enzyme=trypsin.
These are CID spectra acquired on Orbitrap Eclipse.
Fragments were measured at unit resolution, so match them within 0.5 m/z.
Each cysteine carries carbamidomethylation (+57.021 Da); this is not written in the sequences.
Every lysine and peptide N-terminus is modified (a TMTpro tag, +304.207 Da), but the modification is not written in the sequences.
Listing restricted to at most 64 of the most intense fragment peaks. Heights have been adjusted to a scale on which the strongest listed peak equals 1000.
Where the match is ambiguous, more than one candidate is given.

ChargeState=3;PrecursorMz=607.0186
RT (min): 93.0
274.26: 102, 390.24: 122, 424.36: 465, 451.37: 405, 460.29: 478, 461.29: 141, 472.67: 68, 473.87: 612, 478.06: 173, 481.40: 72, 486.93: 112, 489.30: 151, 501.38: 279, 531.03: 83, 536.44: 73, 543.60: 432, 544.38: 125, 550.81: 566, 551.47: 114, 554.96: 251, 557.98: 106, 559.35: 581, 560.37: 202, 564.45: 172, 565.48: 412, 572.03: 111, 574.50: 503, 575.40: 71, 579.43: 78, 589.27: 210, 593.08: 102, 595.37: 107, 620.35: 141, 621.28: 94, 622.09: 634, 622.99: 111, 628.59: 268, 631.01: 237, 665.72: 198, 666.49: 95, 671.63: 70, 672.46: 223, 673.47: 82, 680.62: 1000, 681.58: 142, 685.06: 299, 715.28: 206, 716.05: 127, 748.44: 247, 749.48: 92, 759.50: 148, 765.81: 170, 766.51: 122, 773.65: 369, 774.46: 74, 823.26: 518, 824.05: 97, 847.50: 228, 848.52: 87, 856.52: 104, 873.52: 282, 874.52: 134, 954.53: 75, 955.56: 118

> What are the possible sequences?
NLSEVVNSIVWVR (almost certain, 99%)

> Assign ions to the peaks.
y_2 = 274.26 | y_3 = 460.29 | y_3 13C = 461.29 | b_6++ = 473.87 | y_8++ = 486.93 | b_7++ = 531.03 | y_9++ = 536.44 | y_4 = 559.35 | y_4 13C = 560.37 | b_8-H2O++ = 565.48 | b_8++ = 574.50 | b_9-H2O++ = 622.09 | b_9++ = 631.01 | b_10-H2O++ = 671.63 | y_5 = 672.46 | y_5 13C = 673.47 | b_10++ = 680.62 | b_4 = 748.44 | b_4 13C = 749.48 | y_6 = 759.50 | b_11++ = 773.65 | b_12++ = 823.26 | b_5 = 847.50 | b_5 13C = 848.52 | y_7-NH3 = 856.52 | y_7 = 873.52 | y_7 13C = 874.52 | y_8-H2O = 954.53 | y_8-NH3 = 955.56

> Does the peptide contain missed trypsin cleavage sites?
Missed sites: 0.

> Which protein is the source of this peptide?
Cytoplasmic dynein 2 heavy chain 1 (DYNC2H1, Q8NCM8), residues 478 to 490.

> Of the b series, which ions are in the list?
b4, b5, b6, b7, b8, b9, b10, b11 and b12.

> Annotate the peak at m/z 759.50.
Identity of m/z 759.50: y_6 - the last 6 residues (SIVWVR), charge 1+.